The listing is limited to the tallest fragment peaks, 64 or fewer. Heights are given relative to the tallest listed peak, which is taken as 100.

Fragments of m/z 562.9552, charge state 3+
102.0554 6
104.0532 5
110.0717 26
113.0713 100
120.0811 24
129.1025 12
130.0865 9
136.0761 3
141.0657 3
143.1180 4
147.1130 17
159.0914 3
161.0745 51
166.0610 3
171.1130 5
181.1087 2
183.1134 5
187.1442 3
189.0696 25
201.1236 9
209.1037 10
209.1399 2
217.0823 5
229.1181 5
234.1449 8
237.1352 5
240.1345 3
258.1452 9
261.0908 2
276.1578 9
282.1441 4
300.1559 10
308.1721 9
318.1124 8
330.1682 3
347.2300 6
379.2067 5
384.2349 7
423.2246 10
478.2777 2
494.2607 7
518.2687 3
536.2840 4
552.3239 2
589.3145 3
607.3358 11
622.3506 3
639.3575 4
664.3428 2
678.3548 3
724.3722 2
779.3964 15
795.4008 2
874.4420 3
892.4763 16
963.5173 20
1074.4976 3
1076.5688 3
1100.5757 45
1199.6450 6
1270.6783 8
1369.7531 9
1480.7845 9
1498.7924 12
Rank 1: GMEVAVHAIGDLAFEK
Probability correct: 0.99
Calculated monoisotopic mass: 1685.8447 Da
Precursor error: -0.5 ppm
Matched intensity: 68%
Bond coverage: 12 of 15
Protein's organism: Bacillus subtilis
Explained peaks: a2 = 161.0745; y10 = 1100.5757; imm. H = 110.0717; b2 = 189.0696; imm. F = 120.0811; y9 = 963.5173; y1 = 147.1130; y8 = 892.4763; y7 = 779.3964; y1-H2O = 129.1025; y14 = 1498.7924; y3 = 423.2246; int. EVA = 300.1559; int. HA = 209.1037; y2-H2O = 258.1452; y1-NH3 = 130.0865; int. EV-CO = 201.1236; y13 = 1369.7531; y14-H2O = 1480.7845; int. AVH = 308.1721; y2 = 276.1578; y12 = 1270.6783; b3 = 318.1124; y4 = 494.2607; y11 = 1199.6450; imm. E = 102.0554; int. VH = 237.1352; int. VA = 171.1130; int. AVHA = 379.2067; int. EV = 229.1181; imm. M = 104.0532; int. EVA-H2O = 282.1441; int. VA-CO = 143.1180; int. HA-CO = 181.1087; int. ME = 261.0908; int. VH-CO = 209.1399

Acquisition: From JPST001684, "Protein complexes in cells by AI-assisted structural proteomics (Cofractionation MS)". The sample was obtained from Bacillus subtilis subsp. subtilis str. 168. Proteolysis was carried out with trypsin. MS used: Q Exactive.